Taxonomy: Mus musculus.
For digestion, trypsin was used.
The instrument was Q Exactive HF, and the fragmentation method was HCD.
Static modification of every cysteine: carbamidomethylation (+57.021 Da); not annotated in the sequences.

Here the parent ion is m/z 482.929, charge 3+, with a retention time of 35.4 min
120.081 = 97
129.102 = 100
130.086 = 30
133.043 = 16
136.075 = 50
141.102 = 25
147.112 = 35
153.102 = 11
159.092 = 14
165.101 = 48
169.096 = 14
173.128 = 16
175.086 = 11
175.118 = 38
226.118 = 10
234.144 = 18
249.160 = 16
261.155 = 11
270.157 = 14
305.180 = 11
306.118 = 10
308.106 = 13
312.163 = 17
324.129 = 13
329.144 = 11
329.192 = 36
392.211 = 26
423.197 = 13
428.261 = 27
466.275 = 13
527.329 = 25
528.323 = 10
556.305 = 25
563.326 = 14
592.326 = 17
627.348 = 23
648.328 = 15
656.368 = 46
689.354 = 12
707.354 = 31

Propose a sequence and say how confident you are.
1. KVAQEAIDSLSASK | 0.99

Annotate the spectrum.
ion	m/z
y1	147.112
y2	234.144
y3	305.180
y4	392.211
y6	592.326
y7	707.354
b5	556.305
b6	627.348
y1-H2O	129.102
y1-NH3	130.086
b3-H2O++	141.102
AQE internal	329.144

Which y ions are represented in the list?
y1, y2, y3, y4, y6 and y7.